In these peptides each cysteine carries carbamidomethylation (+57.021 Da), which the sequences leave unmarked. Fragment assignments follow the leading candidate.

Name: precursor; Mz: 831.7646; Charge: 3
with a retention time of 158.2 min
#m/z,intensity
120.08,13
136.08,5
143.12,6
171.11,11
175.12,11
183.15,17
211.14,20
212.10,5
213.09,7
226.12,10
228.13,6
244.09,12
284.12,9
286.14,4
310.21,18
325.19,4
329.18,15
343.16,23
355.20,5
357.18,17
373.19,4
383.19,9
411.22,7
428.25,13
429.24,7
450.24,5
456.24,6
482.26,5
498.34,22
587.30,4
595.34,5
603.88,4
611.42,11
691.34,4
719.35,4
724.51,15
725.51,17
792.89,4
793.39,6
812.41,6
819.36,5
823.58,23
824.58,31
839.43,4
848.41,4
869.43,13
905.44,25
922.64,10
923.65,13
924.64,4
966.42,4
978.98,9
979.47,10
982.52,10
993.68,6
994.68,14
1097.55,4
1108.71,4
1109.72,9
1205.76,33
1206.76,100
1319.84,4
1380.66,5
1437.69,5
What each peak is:
ion	m/z
imm(F)	120.08
y1	175.12
b3	228.13
b4	325.19
y4	450.24
y5	587.30
y13++	719.35
y14++	792.89
y14++ M+1	793.39
y7	812.41
y15-NH3++	848.41
y8	869.43
y16++	905.44
y17++	978.98
y9	982.52
y10	1097.55
y12	1380.66
y13	1437.69
Proposed peptide: GGIPIVFPQFGPWDLGPQHGFAR
Confidence: secure, 99%
Other candidates: -
Mods: none; Matched intensity: 19%; Protein match: glucose-6-phosphate 1-epimerase (DPMN_159639, A0A9D4EL07); Position in protein: 50-72; Precursor neutral mass: 2492.272 Da; Stretches of unproven order: G1-I3, I5-V6, P8-Q9, P12-W13, P17-Q18, G20-A22
Looks chimeric with: VAGDLPDAVVIIPILR (2+), giving b2 171.11, b4 343.16, b5 456.24, y4 498.34, y5 611.42, y6 724.51, y7 823.58, y8 922.64, y9 993.68, y10 1108.71, y11 1205.76

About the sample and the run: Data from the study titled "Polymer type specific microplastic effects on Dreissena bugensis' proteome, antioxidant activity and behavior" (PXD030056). Organism(s): Dreissena rostriformis bugensis. The digest was prepared with trypsin. Instrument = Q Exactive HF-X.